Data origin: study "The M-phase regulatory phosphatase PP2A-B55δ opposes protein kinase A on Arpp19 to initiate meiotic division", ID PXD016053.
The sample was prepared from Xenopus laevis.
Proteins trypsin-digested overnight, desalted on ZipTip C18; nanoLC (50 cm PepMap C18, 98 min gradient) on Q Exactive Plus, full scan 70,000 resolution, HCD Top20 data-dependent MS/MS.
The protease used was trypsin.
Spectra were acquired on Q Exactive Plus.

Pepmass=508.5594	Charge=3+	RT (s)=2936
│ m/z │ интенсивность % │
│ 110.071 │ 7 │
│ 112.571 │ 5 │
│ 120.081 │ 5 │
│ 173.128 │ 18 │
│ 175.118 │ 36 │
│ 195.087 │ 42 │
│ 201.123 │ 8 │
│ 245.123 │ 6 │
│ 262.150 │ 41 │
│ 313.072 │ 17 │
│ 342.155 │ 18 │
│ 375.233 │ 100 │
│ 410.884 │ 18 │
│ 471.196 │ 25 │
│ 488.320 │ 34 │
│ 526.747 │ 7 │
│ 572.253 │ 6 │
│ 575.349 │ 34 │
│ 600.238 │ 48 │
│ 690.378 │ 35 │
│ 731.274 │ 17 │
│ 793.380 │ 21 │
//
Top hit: GHFEEMCDSLLSR, very high
Calculated mass: 1522.6544 Da
Error: +1.3 ppm
Explained intensity: 90%
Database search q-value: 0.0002
What each peak is: 175.118 [y1], 262.150 [y2], 375.233 [y3], 488.320 [y4], 575.349 [y5], 690.378 [y6], 793.380 [y7], 195.087 [b2], 342.155 [b3], 471.196 [b4], 600.238 [b5], 731.274 [b6], 245.123 [y2-NH3], 173.128 [SL-CO internal], 201.123 [SL internal], 110.071 [H immonium], 120.081 [F immonium]